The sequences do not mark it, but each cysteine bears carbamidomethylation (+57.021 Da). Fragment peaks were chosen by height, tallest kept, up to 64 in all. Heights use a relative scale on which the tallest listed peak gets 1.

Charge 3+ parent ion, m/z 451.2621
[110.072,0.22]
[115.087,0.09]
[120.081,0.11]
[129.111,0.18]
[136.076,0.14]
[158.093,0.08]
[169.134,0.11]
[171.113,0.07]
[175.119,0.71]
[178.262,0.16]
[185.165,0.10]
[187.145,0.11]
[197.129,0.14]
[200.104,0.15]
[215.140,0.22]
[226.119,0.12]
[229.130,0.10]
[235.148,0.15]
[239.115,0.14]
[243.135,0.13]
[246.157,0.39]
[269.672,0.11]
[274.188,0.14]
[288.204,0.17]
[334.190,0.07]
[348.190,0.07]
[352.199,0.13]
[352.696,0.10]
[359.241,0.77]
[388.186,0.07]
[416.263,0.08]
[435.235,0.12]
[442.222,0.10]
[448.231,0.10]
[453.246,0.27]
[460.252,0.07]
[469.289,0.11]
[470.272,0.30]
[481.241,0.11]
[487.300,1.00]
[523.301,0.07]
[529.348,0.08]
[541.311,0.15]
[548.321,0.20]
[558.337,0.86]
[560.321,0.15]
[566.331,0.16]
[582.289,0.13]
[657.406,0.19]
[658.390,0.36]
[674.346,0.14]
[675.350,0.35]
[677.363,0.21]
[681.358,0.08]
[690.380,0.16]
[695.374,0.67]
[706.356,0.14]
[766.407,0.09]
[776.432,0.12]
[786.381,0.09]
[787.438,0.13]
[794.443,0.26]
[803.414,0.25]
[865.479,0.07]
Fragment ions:
y1 +R 175.119
y2 +A 246.157
y3 +I 359.241
y4 +Q 487.300
y5 +A 558.337
y6 +V 657.406
b2 +LT 215.140
b3 +H 352.199
b4 +T 453.246
b5 +I 566.331
b6 +E 695.374
b6^2+ 348.190
b7 +V 794.443
b8 +A 865.479
y1-NH3 158.093
y2-NH3 229.130
y4-H2O 469.289
y4-NH3 470.272
y5-NH3 541.311
y10-H2O^2+ 560.321
b2-H2O 197.129
b3-H2O 334.190
b4-H2O 435.235
b5-H2O 548.321
b6-H2O 677.363
b7-H2O 776.432
a2 187.145
int(VA) 171.113
int(AQ) 200.104
int(TH) 239.115
int(IE) 243.135
int(HTIE) 481.241
H immonium 110.072
Best match: LTHTIEVAQIAR
ID confidence: 0.99
Could also be: nothing close
Molecular formula: C59H102N18O18
Precursor mass error: +1.9 ppm
Intensity explained: 67%
Backbone bonds with an ion: 10 of 11
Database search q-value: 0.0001
Species: Rhizobium etli

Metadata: Sample from Rhizobium etli CFN 42. Recorded for this sample: strain: CFN42; material: free-living cells; setting: free-living culture; time: 6 h growth; medium: minimal medium with ammonium chloride and succinate. Protease for the digest: trypsin. Setup: LTQ, HCD.